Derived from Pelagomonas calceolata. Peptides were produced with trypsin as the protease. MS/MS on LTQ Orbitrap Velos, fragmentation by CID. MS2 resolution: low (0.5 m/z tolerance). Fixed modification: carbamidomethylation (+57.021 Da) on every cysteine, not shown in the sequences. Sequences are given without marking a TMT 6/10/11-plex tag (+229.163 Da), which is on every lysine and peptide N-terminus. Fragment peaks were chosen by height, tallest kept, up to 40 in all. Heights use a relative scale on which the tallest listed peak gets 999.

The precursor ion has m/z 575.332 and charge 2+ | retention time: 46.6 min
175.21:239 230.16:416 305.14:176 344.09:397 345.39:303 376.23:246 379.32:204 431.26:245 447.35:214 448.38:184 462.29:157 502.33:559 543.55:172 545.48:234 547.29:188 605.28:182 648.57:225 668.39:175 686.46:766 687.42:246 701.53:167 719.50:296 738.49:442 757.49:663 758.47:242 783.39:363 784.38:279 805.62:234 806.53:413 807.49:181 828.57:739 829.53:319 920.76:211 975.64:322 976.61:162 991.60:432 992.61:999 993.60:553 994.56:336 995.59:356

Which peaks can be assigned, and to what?
* 175.21 = y1
* 648.57 = y6
* 719.50 = y7
* 806.53 = y8
* 431.26 = b2
* 502.33 = b3
* 686.46 = b5
* 757.49 = b6
* 828.57 = b7
* 975.64 = b8
* 305.14 = y2-NH3
* 376.23 = y3-NH3
* 447.35 = y4-NH3
* 668.39 = b5-H2O
* 687.42 = b5 isotope
* 758.47 = b6 isotope
* 807.49 = y8 isotope
* 829.53 = b7 isotope
* 976.61 = b8 isotope

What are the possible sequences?
NSAALAAFR
Conf.: high
Lower-ranked matches: none close

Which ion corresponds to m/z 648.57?
The m/z 648.57 peak is y6, meaning the last 6 residues (ALAAFR), charge 1+.

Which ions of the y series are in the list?
y1, y6, y7 and y8.

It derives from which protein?
COP9 signalosome complex subunit 5 (PCAL00307_LOCUS7094, A0A7S4E5P1), residues 197 to 205 (other genes whose proteins hold it: 1).